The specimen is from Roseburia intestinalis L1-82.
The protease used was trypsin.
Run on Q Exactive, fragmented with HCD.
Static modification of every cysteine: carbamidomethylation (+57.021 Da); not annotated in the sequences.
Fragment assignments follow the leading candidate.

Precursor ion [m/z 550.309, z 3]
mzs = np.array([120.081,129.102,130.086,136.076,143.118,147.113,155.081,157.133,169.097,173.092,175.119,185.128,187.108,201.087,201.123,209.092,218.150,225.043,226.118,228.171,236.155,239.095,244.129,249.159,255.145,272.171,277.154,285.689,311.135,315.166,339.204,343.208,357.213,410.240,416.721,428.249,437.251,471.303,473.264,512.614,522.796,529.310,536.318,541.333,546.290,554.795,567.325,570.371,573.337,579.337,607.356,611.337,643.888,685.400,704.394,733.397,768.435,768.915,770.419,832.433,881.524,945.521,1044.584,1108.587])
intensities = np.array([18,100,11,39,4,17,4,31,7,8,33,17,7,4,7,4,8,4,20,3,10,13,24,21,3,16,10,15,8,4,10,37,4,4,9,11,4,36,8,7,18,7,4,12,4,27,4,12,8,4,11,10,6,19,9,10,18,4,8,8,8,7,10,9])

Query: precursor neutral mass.
1647.905 Da, found by subtracting 1.00728 from the m/z and multiplying the difference by 3.

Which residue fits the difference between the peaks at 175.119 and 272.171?
A gap of 97.052 fits proline (P), residue mass 97.053.

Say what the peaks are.
175.119,y1
272.171,y2
343.208,y3
471.303,y4
236.155,y4++
570.371,y5
285.689,y5++
685.400,y6
832.433,y7
416.721,y7++
945.521,y8
473.264,y8++
1108.587,y9
554.795,y9++
611.337,y10++
512.614,y13+++
185.128,b2
428.249,b4
541.333,b5
704.394,b6
255.145,y2-NH3
768.435,y7-CH4SO
881.524,y8-CH4SO
1044.584,y9-CH4SO
522.796,y9-CH4SO++
579.337,y10-CH4SO++
410.240,b4-H2O
157.133,a2
169.097,internal-AP
228.171,internal-VK
244.129,internal-DK
249.159,internal-IY-CO
277.154,internal-IY
315.166,internal-ADK
357.213,internal-DKI
136.076,imm Y

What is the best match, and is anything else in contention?
LADKIYLM[Oxidation]DVKAPR (confident)